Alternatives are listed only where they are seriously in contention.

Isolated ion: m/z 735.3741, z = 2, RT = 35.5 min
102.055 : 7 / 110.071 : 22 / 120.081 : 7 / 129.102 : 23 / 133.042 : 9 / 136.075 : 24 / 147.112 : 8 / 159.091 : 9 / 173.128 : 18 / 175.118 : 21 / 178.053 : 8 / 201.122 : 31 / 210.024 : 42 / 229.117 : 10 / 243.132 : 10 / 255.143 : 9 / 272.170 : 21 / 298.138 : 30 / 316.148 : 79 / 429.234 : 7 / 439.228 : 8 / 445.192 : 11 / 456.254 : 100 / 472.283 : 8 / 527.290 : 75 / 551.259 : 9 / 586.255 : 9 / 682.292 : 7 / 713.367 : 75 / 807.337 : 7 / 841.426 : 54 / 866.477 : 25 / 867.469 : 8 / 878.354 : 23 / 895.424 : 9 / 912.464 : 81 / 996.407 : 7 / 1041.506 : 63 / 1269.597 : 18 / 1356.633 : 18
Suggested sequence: LSDLEAQWAPSPR
Posterior probability: 99%
Calculated monoisotopic mass: 1468.7310 Da
Error: +1.8 ppm
Explained intensity: 71%
Bonds covered: 10 of 12
Protein match: Guanylate cyclase activator 2B (GUCA2B, Q16661)
Protein positions: 44-56
Measured neutral mass: 1468.734 Da
Order not shown by the fragments: L1-S2, P10-S11
Assignments: 175.118 y1, 272.170 y2, 456.254 y4, 527.290 y5, 713.367 y6, 841.426 y7, 912.464 y8, 1041.506 y9, 201.122 b2, 316.148 b3, 429.234 b4, 255.143 y2-NH3, 439.228 y4-NH3, 298.138 b3-H2O, 173.128 a2, 229.117 internal DL, 243.132 internal LE, 445.192 internal SDLE, 102.055 immonium E, 159.091 immonium W

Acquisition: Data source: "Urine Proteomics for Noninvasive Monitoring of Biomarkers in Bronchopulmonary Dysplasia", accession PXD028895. Source organism: Homo sapiens. Sample details: material: urine; time: within 72 hours of birth; extract: MStern Blotting tryptic digest. Digested with trypsin. Mass spectrometer: Q Exactive. Fragmentation method: HCD.